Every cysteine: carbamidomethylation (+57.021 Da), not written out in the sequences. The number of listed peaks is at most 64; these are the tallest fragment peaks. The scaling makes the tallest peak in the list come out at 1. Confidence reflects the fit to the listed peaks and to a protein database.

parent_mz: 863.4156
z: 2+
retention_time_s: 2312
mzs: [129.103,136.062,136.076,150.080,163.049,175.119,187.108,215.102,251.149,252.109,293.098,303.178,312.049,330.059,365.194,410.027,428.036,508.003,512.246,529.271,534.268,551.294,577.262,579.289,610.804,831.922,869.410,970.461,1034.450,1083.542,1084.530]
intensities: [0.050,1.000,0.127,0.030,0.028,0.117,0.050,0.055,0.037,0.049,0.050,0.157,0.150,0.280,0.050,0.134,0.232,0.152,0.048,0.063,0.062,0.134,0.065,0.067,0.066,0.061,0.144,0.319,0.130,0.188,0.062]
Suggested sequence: DVINHLTGEAM(ox)PEQR (90%)
Mods: oxidation on M11; Mass error: +0.8 ppm; Matched intensity: 35%; Bonds covered: 6 of 14; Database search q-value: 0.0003
Assignments: y9-CH4SO 970.461; y10-CH4SO 1083.542; y2 303.178; y8-CH4SO 869.410; a5 551.294; y9 1034.450; y1 175.119; b5 579.289; y4 529.271; b2 215.102; a2 187.108; y4-NH3 512.246

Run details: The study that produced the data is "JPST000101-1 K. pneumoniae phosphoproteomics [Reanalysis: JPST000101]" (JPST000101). Sample: Klebsiella pneumoniae. Phosphoproteomics of bacteria using a phosphopeptide enrichment protocol designed to identify over 1000 phosphopeptides from a single bacterial sample, used to define serine/threonine phosphorylation motifs. Sample conditions: extract: phosphopeptide enrichment. Digestion was done with trypsin. Instrument | TripleTOF 5600.